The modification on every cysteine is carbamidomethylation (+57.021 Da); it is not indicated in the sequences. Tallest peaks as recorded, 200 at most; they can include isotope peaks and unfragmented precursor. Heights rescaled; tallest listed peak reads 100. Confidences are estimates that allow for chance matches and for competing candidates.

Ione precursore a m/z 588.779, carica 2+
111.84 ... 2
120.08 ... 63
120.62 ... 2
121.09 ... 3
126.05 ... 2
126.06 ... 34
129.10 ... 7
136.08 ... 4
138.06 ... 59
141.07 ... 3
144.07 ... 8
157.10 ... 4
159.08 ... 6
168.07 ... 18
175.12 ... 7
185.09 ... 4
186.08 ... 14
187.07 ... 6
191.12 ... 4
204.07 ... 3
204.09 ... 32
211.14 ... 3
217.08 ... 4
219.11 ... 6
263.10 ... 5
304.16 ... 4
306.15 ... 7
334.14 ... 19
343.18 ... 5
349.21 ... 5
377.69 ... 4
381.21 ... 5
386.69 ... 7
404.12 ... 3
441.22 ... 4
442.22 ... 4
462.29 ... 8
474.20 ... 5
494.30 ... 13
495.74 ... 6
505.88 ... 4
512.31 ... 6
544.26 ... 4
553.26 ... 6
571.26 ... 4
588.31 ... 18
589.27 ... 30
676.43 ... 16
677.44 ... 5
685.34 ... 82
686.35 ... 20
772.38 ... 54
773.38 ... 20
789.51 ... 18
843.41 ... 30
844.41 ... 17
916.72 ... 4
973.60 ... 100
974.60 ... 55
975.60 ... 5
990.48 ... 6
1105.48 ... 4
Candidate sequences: {"ADFASPFHER": "99%"}
Matched intensity: 45% | Protein: Regulator of cell cycle RGCC (RGCC, Q9H4X1) | Species: Homo sapiens
Ions assigned: 120.08 is imm. F; 121.09 is imm. F+i; 157.10 is internal-SP-CO; 159.08 is a2; 175.12 is y1; 185.09 is internal-SP; 187.07 is b2; 191.12 is internal-FA-CO; 219.11 is internal-FA; 263.10 is internal-DF; 304.16 is y2; 306.15 is a3; 334.14 is b3; 343.18 is y5(2+); 377.69 is y6-H2O(2+); 386.69 is y6(2+); 441.22 is y3; 474.20 is b5-H2O; 495.74 is y8(2+); 553.26 is y9(2+); 571.26 is b6-H2O; 685.34 is y5; 686.35 is y5+i; 772.38 is y6; 773.38 is y6+i; 843.41 is y7; 844.41 is y7+i; 990.48 is y8

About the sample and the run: Species sampled: Homo sapiens. Fragmented by HCD.